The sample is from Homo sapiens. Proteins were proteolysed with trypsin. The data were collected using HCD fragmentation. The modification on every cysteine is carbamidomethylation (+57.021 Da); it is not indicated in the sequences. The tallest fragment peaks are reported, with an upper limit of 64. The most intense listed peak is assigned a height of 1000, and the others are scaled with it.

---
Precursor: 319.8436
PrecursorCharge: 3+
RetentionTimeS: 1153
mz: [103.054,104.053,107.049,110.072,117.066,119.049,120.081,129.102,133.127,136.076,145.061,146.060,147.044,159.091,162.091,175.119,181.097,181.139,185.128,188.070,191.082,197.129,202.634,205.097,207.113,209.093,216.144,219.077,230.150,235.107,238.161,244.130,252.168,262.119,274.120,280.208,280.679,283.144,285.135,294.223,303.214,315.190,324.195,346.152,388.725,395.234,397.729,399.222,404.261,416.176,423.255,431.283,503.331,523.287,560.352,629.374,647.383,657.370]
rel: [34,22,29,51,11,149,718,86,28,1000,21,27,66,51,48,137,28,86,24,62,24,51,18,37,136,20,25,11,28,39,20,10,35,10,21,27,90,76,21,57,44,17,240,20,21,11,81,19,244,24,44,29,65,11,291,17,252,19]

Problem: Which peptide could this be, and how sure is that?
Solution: YFSGVTKR, 99%

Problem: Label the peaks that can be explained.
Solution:
mz,ion
117.066,internal SG-CO
120.081,imm F
136.076,imm Y
145.061,internal SG
175.119,y1
202.634,y3++
207.113,internal FS-CO
230.150,internal TK
235.107,internal FS
244.130,internal SGV
252.168,y4++
280.679,y5++
283.144,a2
303.214,y2
315.190,y6-H2O++
324.195,y6++
388.725,y7-H2O++
397.729,y7++
404.261,y3
503.331,y4
560.352,y5
629.374,y6-H2O
647.383,y6

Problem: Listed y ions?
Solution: y1, y2, y3, y4, y5, y6 and y7.

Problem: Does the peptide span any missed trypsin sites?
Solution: Total missed: 1 (after K7).

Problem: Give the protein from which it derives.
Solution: tRNA (guanine(10)-N(2))-methyltransferase TRMT11 (TRMT11, Q7Z4G4), residues 446 to 453.